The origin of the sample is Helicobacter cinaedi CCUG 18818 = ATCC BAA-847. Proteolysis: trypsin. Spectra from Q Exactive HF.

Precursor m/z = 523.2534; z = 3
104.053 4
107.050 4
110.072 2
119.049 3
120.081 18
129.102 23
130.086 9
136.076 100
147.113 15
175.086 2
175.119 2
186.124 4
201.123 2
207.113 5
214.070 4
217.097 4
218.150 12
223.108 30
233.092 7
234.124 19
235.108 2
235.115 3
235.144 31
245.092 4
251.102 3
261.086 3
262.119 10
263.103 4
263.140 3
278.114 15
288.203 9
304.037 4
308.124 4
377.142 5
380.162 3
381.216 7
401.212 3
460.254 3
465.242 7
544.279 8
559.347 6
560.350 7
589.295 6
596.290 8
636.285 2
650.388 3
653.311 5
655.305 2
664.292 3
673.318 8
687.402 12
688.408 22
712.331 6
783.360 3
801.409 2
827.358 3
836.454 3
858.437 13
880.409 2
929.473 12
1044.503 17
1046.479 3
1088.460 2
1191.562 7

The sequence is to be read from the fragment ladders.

A precursor at m/z 523.2534 with charge 3+ means a neutral mass of 1566.738 Da.

y series read C-terminus first; origin at water plus a proton (19.018):
y1 147.113: +128.095 = K
y2 218.150: +71.037 = A
y3 381.216: +163.066 = Y
y4 544.279: +163.063 = Y
y5 673.318: +129.039 = E
y6 801.409: +128.091 = K
y7 858.437: +57.028 = G
y8 929.473: +71.036 = A
y9 1044.503: +115.030 = D
y10 1191.562: +147.059 = F
Last y ion to whole peptide (MH+): 376.18 = unidentified residues

Combined: [gap 376.18]FDAGKEYYAK. These steps give only the mass of each gap.

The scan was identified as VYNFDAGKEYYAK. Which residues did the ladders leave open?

376.18 = VYN (calculated 376.175)
Calculated mass 1566.735 Da; observed 1566.738 Da.

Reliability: almost certain
Fragment annotation: 136.08 [imm. Y] | 235.14 [a(2)] | 129.10 [y(1)-H2O] | 234.12 [internal NF-CO] | 120.08 [imm. F] | 1044.50 [y(9)] | 147.11 [y(1)] | 278.11 [internal YN] | 858.44 [y(7)] | 218.15 [y(2)] | 929.47 [y(8)] | 262.12 [internal NF] | 130.09 [y(1)-NH3] | 673.32 [y(5)] | 596.29 [y(10)^2] | 544.28 [y(4)] | 465.24 [y(8)^2] | 381.22 [y(3)] | 1191.56 [y(10)] | 653.31 [y(11)^2] | 207.11 [internal YA-CO] | 263.10 [internal FD] | 186.12 [internal GK] | 263.14 [b(2)] | 401.21 [y(6)^2] | 235.11 [internal YA] | 201.12 [y(2)-NH3] | 655.31 [y(5)-H2O] | 801.41 [y(6)]